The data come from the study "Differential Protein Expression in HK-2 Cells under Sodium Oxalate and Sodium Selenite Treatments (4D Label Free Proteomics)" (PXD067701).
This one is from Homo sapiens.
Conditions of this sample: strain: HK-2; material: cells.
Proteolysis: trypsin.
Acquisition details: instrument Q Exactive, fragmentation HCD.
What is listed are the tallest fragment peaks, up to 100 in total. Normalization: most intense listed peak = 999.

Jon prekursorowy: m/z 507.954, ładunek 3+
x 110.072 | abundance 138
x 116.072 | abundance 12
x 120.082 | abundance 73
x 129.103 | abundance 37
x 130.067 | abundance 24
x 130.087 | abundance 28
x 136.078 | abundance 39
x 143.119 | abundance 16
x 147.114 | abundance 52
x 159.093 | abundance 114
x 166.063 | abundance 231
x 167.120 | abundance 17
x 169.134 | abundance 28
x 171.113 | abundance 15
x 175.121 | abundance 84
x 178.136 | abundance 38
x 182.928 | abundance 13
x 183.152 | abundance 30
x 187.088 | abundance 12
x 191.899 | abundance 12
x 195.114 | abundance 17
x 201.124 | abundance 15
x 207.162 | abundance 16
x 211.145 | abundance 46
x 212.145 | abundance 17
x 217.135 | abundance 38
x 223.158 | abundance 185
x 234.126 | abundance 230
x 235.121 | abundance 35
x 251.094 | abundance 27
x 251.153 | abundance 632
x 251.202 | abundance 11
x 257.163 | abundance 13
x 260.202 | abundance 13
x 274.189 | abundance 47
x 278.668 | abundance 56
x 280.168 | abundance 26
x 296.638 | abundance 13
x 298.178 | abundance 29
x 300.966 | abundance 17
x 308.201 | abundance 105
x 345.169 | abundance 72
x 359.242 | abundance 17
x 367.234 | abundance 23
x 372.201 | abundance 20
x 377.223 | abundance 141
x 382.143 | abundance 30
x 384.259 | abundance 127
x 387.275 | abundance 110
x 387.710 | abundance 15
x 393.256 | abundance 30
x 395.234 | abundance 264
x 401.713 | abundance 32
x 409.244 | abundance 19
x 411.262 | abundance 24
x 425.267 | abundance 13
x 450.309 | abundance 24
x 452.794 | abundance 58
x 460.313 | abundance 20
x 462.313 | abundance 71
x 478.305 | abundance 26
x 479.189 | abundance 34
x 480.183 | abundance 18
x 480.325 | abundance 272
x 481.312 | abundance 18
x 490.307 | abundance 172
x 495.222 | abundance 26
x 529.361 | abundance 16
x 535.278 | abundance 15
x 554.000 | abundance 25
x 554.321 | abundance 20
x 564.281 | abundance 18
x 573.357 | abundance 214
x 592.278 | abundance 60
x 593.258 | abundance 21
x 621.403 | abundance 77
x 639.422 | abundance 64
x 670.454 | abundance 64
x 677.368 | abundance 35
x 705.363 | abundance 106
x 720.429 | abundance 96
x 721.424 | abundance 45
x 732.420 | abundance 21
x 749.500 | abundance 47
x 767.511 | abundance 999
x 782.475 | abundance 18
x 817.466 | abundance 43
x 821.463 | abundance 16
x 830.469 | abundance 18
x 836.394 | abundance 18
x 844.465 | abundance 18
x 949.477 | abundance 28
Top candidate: LPHEDLPFWLVR, probability 99%
Monoisotopic mass: 1520.8140 Da
Bond coverage: 8 of 11
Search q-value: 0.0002
Protein's organism: Homo sapiens
Measured neutral mass: 1520.840 Da
Cleavage: one end was not made by the enzyme
Stretches of unproven order: L1-P2, H3-D5
Peak annotations: H immonium (110.072), F immonium (120.082), W immonium (159.093), y1 (175.121), a2 (183.152), b2 (211.145), y2-NH3 (257.163), y2 (274.189), y4-NH3(2+) (278.668), b5(2+) (296.638), y3 (387.275), b7(2+) (401.713), y6(2+) (409.244), int PHED (479.189), int HEDL (495.222), a5 (564.281), y4 (573.357), b5 (592.278), a6 (677.368), b6 (705.363), y5 (720.429), y6 (817.466), b8 (949.477)